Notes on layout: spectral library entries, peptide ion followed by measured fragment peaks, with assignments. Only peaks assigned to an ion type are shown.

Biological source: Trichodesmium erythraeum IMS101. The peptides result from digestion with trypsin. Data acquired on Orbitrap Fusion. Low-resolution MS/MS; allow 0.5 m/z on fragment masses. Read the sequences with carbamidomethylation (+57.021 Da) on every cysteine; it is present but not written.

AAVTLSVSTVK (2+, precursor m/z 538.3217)
{143.1, 2561} (b2)
{147.1, 1964} (y1)
{242.1, 2510} (b3)
{246.1, 2301} (y2)
{325.1, 1814} (b4-H2O)
{343.1, 2098} (b4)
{347.1, 1903} (y3)
{418.1, 5127} (y8²⁺)
{434.2, 3596} (y4)
{435.1, 1011} (y4 13C)
{438.2, 996} (b5-H2O)
{456.1, 1202} (b5)
{529.3, 1092} (prec-H2O²⁺)
{533.2, 2439} (y5)
{620.3, 8511} (y6)
{621.3, 1639} (y6 13C)
{733.3, 6943} (y7)
{734.4, 2905} (y7 13C)
{834.4, 10000} (y8)
{835.4, 5269} (y8 13C)
{933.5, 1542} (y9)
Estimated confidence: 0.99